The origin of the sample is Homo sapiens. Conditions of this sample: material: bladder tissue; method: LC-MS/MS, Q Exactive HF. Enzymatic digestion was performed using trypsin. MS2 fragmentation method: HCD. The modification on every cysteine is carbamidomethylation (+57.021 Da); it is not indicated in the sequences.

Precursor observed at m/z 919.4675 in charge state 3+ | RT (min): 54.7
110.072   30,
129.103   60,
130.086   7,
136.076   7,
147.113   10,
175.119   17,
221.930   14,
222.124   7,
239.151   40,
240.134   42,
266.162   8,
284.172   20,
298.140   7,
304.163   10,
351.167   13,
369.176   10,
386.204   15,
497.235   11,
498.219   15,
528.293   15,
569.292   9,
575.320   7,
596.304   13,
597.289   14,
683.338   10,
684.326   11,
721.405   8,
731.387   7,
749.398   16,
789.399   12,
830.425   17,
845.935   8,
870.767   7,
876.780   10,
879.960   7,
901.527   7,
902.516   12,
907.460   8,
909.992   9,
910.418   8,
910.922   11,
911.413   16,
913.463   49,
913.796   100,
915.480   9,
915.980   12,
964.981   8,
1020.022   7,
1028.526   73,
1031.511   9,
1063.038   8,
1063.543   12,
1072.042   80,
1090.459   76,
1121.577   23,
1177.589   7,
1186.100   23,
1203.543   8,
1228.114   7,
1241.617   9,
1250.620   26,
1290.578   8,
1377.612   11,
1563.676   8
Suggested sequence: QKEEVSPEAVGVTSQRPVFCPFHK
Probability: 99%
Modifications: only the fixed ones
Mass error: +2.0 ppm
Share of listed intensity explained: 72%
Measured neutral mass: 2755.381 Da
Order not fixed by the main ion series: P7-E8, G11-R16, P17-C20, P21-F22
Fragment assignments:
* 147.113 = y1
* 284.172 = y2
* 528.293 = y4
* 1031.511 = y8
* 830.425 = y14^2
* 879.960 = y15^2
* 915.480 = y16^2
* 1028.526 = y18^2
* 1072.042 = y19^2
* 1121.577 = y20^2
* 1186.100 = y21^2
* 1250.620 = y22^2
* 876.780 = y23^3
* 386.204 = b3
* 129.103 = y1-H2O
* 130.086 = y1-NH3
* 266.162 = y2-H2O
* 1020.022 = y18-NH3^2
* 1063.038 = y19-H2O^2
* 1177.589 = y21-NH3^2
* 1241.617 = y22-H2O^2
* 239.151 = b2-H2O
* 240.134 = b2-NH3
* 369.176 = b3-NH3
* 497.235 = b4-H2O
* 498.219 = b4-NH3
* 596.304 = b5-H2O
* 597.289 = b5-NH3
* 683.338 = b6-H2O
* 684.326 = b6-NH3
* 910.418 = b8-NH3
* 1228.114 = b22-H2O^2
* 913.463 = precursor-H2O^3
* 913.796 = precursor-NH3^3
* 298.140 = int(PEA)
* 110.072 = immonium H
* 915.980 = y16^2+i
* 1063.543 = y19-H2O^2+i